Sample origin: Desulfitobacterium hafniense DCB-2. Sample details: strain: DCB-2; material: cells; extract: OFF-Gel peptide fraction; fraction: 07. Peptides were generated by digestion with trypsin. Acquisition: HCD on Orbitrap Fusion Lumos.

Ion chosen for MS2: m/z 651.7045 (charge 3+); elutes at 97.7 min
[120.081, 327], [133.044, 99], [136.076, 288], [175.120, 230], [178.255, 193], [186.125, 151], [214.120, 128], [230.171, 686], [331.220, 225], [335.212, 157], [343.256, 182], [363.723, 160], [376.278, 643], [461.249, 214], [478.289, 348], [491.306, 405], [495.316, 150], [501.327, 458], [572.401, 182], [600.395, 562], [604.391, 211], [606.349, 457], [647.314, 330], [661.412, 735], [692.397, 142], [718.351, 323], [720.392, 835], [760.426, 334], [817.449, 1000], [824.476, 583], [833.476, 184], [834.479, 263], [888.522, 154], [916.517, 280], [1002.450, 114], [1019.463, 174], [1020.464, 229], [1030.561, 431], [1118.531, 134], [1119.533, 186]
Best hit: [TMT6plex]-ITGVC[Carbamidomethyl]GVNVYGLDK[TMT6plex] 99%
Explained intensity: 58%; Backbone bonds with an ion: 12 of 13; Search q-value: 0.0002; Protein: Radical SAM domain protein (Dhaf_4178, B8FTU4); Species: Desulfitobacterium hafniense; Stretches of unproven order: T2-G3
Peak identities:
[120.081, 327] (?), [133.044, 99] (imm(C(cam))), [136.076, 288] (imm(Y)), [175.120, 230] (?), [178.255, 193] (?), [186.125, 151] (int(VN-CO)), [214.120, 128] (int(VN)), [230.171, 686] (whole tag), [331.220, 225] (?), [335.212, 157] (?), [343.256, 182] (b1), [363.723, 160] (?), [376.278, 643] (y1), [461.249, 214] (?), [478.289, 348] (?), [491.306, 405] (y2), [495.316, 150] (?), [501.327, 458] (b3), [572.401, 182] (a4), [600.395, 562] (b4), [604.391, 211] (y3), [606.349, 457] (?), [647.314, 330] (?), [661.412, 735] (y4), [692.397, 142] (?), [718.351, 323] (?), [720.392, 835] (?), [760.426, 334] (b5), [817.449, 1000] (b6), [824.476, 583] (y5), [833.476, 184] (?), [834.479, 263] (?), [888.522, 154] (a7), [916.517, 280] (b7), [1002.450, 114] (?), [1019.463, 174] (?), [1020.464, 229] (?), [1030.561, 431] (b8), [1118.531, 134] (?), [1119.533, 186] (?)